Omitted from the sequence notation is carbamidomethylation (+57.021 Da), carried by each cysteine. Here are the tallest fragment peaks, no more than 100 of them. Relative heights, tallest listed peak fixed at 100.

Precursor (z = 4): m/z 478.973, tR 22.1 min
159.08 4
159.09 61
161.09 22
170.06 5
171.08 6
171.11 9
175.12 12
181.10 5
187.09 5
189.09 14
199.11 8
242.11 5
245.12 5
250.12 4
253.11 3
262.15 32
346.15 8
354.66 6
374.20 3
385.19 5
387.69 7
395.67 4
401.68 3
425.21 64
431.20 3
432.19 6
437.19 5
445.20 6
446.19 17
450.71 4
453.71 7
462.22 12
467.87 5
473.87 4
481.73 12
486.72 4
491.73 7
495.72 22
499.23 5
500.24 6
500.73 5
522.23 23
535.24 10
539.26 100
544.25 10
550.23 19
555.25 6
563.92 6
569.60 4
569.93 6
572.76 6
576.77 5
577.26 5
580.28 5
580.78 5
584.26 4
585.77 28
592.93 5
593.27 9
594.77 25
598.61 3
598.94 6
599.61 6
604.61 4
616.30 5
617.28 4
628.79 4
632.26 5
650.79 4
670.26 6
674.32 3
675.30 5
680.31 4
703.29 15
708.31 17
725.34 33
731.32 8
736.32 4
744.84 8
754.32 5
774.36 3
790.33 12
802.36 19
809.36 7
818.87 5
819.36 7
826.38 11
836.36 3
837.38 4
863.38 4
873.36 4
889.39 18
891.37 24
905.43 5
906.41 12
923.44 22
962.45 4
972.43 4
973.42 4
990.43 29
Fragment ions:
- 175.12: y1 +R
- 262.15: y2 +S
- 425.21: y3 +Y
- 539.26: y4 +N
- 725.34: y5 +W
- 826.38: y6 +T
- 923.44: y7 +P
- 462.22: y7²⁺
- 580.28: y9²⁺ +HV
- 906.41: y15²⁺
- 604.61: y15³⁺
- 189.09: b2 +TS
- 754.32: b7
- 891.37: b8 +H
- 446.19: b8²⁺
- 990.43: b9 +V
- 495.72: b9²⁺
- 544.25: b10²⁺ +P
- 594.77: b11²⁺ +T
- 744.84: b13²⁺ +WN
- 245.12: y2-NH3
- 522.23: y4-NH3
- 708.31: y5-NH3
- 354.66: y5-NH3²⁺
- 809.36: y6-NH3
- 905.43: y7-H2O
- 453.71: y7-NH3²⁺
- 818.87: y13-NH3²⁺
- 171.08: b2-H2O
- 242.11: b3-H2O
- 873.36: b8-H2O
- 437.19: b8-H2O²⁺
- 972.43: b9-H2O
- 973.42: b9-NH3
- 535.24: b10-H2O²⁺
- 585.77: b11-H2O²⁺
- 736.32: b13-NH3²⁺
- 161.09: a2
- 863.38: a8
- 962.45: a9
- 159.08: internal SA
- 171.11: internal PT-CO
- 181.10: internal PT-H2O
- 199.11: internal PT
- 374.20: internal HHV
- 385.19: internal PTW
- 499.23: internal PTWN
- 159.09: W immonium
Peptide: TSADNQHHVPTWNYSR - near certain
Elemental formula: C82H117N27O27 | Theoretical neutral mass: 1911.8612 Da | Explained intensity: 69% | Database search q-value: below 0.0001 | Protein match: Protease synthase and sporulation protein PAI 2 (paiB, A0A0D8FRE6) | Position in protein: 91-106 | Organism: Ferrimicrobium acidiphilum | Precursor neutral mass: 1911.863 Da

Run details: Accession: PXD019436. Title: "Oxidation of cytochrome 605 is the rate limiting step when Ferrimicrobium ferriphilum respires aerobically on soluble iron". This sample is of Ferrimicrobium acidiphilum DSM 19497 origin. Recorded for this sample: strain: DSM 19497; material: cells. The protein sample was treated with trypsin for digestion. Spectra from Orbitrap Fusion, fragmentation method HCD.